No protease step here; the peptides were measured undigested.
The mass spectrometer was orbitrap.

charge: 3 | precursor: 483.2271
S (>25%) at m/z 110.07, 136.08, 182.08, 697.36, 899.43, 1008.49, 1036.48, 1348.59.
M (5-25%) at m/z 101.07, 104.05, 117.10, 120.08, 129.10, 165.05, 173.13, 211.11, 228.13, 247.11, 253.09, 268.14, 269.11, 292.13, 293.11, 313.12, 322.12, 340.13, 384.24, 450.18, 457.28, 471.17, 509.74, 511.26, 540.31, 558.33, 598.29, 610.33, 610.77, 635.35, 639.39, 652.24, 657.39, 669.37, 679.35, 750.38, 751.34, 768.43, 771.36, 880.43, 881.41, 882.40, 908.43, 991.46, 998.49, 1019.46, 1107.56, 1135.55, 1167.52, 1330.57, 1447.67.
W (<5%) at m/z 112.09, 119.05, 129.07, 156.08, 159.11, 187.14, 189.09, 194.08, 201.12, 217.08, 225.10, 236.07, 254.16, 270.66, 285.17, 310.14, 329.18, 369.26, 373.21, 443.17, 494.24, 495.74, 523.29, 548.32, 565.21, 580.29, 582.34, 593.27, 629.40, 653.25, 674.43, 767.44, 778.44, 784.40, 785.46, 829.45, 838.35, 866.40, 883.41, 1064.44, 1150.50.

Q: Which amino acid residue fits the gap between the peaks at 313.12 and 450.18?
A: That is a gap of 137.06, so it matches histidine (H) (residue mass 137.06).

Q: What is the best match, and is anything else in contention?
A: VQRPESVSDHMY - 0.99

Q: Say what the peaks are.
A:
m/z 104.05: M immonium
m/z 110.07: H immonium
m/z 112.09: R-NH3 immonium
m/z 136.08: Y immonium
m/z 182.08: y1
m/z 211.11: b2-NH3
m/z 228.13: b2
m/z 313.12: y2
m/z 322.12: int SDH-H2O
m/z 340.13: int SDH
m/z 384.24: b3
m/z 450.18: y3
m/z 471.17: int SDHM
m/z 511.26: int QRPE
m/z 565.21: y4
m/z 582.34: a5
m/z 610.33: b5
m/z 610.77: y10++
m/z 652.24: y5
m/z 669.37: a6
m/z 679.35: b6-H2O
m/z 697.36: b6
m/z 838.35: y7
m/z 998.49: b9
m/z 1064.44: y9
m/z 1107.56: a10
m/z 1135.55: b10
m/z 1330.57: y11-H2O
m/z 1348.59: y11
m/z 1447.67: p

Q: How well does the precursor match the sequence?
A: Theoretical m/z 483.2260; mass error +2.3 ppm.

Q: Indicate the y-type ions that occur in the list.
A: y1, y2, y3, y4, y5, y7, y9, y10 and y11.

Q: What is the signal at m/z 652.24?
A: Assignment for m/z 652.24: y5, i.e. the last 5 residues (SDHMY), charge 1+.